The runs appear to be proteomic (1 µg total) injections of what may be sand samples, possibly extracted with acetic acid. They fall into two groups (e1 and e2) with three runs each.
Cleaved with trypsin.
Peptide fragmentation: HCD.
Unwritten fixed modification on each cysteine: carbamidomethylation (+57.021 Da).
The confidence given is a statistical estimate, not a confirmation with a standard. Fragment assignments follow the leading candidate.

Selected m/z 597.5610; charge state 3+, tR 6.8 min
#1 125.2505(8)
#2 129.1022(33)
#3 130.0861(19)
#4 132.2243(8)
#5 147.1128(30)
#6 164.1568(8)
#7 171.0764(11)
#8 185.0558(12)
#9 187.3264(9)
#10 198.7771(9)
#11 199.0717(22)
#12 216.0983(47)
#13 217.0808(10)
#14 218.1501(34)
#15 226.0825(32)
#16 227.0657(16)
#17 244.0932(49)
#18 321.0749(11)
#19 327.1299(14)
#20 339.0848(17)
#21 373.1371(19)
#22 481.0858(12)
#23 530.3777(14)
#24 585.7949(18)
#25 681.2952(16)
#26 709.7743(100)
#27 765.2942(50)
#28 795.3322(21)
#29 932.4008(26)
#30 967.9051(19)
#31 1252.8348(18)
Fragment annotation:
y1+ 147.1128
y2+ 218.1501
y6+ 681.2952
y7+ 795.3322
y8+ 932.4008
y12++ 709.7743
b2+ 244.0932
b3+ 373.1371
y1-H2O+ 129.1022
y1-NH3+ 130.0861
y13-H2O++ 765.2942
b2-H2O+ 226.0825
b2-NH3+ 227.0657
a2+ 216.0983
SE-H2O internal 199.0717
SE internal 217.0808
PND internal 327.1299
Top candidate: NEEPNDCHNSCSEAK
Match confidence: 99%
PTMs: only the fixed ones
Monoisotopic mass: 1789.6632 Da
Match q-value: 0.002
Measured neutral mass: 1789.661 Da